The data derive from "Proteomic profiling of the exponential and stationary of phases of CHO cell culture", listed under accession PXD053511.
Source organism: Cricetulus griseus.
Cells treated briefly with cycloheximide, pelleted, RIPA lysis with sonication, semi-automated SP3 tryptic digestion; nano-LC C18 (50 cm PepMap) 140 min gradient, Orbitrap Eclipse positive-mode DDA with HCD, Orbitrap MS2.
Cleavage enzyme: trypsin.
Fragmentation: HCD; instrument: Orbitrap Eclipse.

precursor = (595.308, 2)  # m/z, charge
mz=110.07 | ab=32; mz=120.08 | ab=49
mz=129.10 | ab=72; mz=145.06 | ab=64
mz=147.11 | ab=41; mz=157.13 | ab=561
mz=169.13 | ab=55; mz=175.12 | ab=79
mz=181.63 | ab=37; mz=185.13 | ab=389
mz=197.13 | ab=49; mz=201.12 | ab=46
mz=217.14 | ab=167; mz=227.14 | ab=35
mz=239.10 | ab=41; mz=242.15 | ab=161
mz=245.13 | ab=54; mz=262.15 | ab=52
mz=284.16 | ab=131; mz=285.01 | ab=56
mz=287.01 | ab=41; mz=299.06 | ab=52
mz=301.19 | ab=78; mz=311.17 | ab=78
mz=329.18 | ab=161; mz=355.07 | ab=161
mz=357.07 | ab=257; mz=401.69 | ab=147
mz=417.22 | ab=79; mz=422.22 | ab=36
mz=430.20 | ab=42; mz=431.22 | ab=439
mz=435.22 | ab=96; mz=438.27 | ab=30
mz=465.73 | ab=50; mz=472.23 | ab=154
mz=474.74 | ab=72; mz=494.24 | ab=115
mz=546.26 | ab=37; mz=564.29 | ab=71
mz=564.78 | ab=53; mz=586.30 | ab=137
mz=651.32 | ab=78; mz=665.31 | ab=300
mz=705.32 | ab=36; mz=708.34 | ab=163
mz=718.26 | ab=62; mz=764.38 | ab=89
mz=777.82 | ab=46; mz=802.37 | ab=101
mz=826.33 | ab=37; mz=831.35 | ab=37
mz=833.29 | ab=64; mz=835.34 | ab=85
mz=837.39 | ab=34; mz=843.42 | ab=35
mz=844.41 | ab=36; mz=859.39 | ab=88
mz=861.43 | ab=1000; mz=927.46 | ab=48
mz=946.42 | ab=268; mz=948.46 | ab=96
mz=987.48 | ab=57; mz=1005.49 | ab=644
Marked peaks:
| m/z | ion |
|---|---|
| 147.11 | y1 +K |
| 435.22 | y4 +SNS |
| 665.31 | y6 +TE |
| 764.38 | y7 +V |
| 861.43 | y8 +P |
| 431.22 | y8++ |
| 948.46 | y9 +S |
| 474.74 | y9++ |
| 1005.49 | y10 +G |
| 185.13 | b2 +AL |
| 242.15 | b3 +G |
| 329.18 | b4 +S |
| 129.10 | y1-H2O |
| 843.42 | y8-H2O |
| 844.41 | y8-NH3 |
| 422.22 | y8-H2O++ |
| 465.73 | y9-H2O++ |
| 987.48 | y10-H2O |
| 494.24 | y10-H2O++ |
| 311.17 | b4-H2O |
| 157.13 | a2 |
| 301.19 | a4 |
| 586.30 | parent-H2O++ |
| 145.06 | internal GS |
| 169.13 | internal PV-CO |
| 197.13 | internal PV |
| 201.12 | internal VT |
| 284.16 | internal SPV |
Proposed peptide: ALGSPVTESNSK
Probability correct: 99%
PTMs: none
Molecular formula: C49H84N14O20
Intensity explained: 64%
Bond coverage: 7 of 11
Neutral mass: 1188.601 Da
Residues whose order the peaks leave open: A1-L2, T7-E8, S9-S11
Further peaks fit a co-eluting peptide: IDDRDSEDEGSFNQR (3+, m/z 594.92): y1 175.12, y3 417.22, y4 564.29, y5 651.32, y6 708.34, b7 831.35, y7 837.39